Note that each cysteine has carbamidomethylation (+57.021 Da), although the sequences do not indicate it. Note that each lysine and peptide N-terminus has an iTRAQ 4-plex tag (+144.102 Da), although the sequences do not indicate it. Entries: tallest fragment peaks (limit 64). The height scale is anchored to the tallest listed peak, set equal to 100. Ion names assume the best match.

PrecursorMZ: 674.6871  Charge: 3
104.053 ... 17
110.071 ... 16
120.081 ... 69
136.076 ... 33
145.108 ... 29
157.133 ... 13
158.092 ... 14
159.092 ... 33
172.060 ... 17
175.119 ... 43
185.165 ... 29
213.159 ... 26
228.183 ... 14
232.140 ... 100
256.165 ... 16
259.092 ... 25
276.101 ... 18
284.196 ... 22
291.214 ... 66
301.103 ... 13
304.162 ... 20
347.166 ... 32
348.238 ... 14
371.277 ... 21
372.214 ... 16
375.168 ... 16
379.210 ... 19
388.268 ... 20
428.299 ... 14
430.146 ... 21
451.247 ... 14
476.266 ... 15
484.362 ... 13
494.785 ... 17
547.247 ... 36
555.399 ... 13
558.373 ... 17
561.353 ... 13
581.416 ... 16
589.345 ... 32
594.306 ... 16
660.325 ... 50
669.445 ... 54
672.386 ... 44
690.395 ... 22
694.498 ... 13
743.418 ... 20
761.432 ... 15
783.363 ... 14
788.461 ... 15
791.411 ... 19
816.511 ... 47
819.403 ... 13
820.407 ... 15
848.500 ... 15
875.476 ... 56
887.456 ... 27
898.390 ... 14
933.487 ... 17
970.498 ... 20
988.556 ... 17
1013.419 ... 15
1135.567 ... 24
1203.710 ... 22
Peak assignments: y1 +R = 175.119, y2 +G = 232.140, y3 +N[+0.9840] = 347.166, y5 +AE = 547.247, y6 +L = 660.325, y8 +NL = 887.456, b2 +FS = 379.210, b3 +P = 476.266, b4 +L = 589.345, b5 +T = 690.395, b6 +A = 761.432, b7 +N = 875.476, b8 +L = 988.556, y1-17 = 158.092, y9-64 = 970.498, b5-18 = 672.386, b6-18 = 743.418, a4 = 561.353, int. NLM[+15.9949] = 375.168, immonium M = 104.053, immonium F = 120.081, tag ion = 145.108
Candidate: FSPLTANLM[+15.9949]NLLAEN[+0.9840]GR
Conf.: firm, 99%
Chemical formula: C85[13C]3H144N23[15N]O28S
Calculated monoisotopic mass: 2021.0374 Da
Share of listed intensity explained: 45%
Cleavages seen: 13 of 16
Protein: ATP synthase peripheral stalk subunit OSCP, mitochondrial (Atp5po, Q9DB20)

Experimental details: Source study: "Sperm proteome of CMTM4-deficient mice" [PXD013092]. Source organism: Mus musculus. For digestion, trypsin was used. Analysis was carried out on Q Exactive.